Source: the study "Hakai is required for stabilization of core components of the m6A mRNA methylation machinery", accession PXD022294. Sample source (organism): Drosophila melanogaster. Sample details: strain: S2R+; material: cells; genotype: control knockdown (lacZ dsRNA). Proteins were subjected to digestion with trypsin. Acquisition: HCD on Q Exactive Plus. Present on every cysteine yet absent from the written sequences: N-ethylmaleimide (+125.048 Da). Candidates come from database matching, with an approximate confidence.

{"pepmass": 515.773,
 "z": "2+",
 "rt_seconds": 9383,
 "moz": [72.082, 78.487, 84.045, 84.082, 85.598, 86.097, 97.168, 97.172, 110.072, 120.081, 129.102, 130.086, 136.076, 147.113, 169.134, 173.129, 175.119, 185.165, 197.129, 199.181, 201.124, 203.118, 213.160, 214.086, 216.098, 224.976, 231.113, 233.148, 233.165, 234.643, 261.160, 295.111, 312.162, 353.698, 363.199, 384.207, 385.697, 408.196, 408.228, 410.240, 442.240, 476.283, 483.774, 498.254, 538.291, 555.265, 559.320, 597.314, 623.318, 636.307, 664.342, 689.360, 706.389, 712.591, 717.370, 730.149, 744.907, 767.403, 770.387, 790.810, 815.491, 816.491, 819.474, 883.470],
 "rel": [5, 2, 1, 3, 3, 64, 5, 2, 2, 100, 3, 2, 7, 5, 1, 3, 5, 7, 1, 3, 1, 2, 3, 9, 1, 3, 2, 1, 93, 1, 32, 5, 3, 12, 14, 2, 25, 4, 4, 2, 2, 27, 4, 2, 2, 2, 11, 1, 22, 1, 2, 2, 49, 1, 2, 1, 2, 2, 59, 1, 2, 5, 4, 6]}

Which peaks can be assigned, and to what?
120.08	imm F
233.17	a2
86.10	imm L/I
770.39	y6
706.39	y6-CH4SO
261.16	b2
476.28	y4
385.70	y6(2+)
623.32	y5
363.20	y3
353.70	y6-CH4SO(2+)
559.32	y5-CH4SO
883.47	y7
175.12	y1
295.11	internal FM[Oxidation]
819.47	y7-CH4SO
483.77	parent-CH4SO(2+)
408.20	internal LFM[Oxidation]
408.23	b3
312.16	y5(2+)
173.13	internal LS-CO
442.24	y7(2+)
410.24	y7-CH4SO(2+)
555.27	b4
201.12	internal LS

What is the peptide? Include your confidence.
FLFM[Oxidation]LSTR
Assignment confidence: very strong, 99%

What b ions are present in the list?
b2, b3 and b4.

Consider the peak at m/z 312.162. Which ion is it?
The peak at m/z 312.162 comes from y5(2+), that is, the last 5 residues (MLSTR), charge 2+.

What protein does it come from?
Chromatin-remodeling complex ATPase chain Iswi (Iswi, Q24368), residues 501 to 508.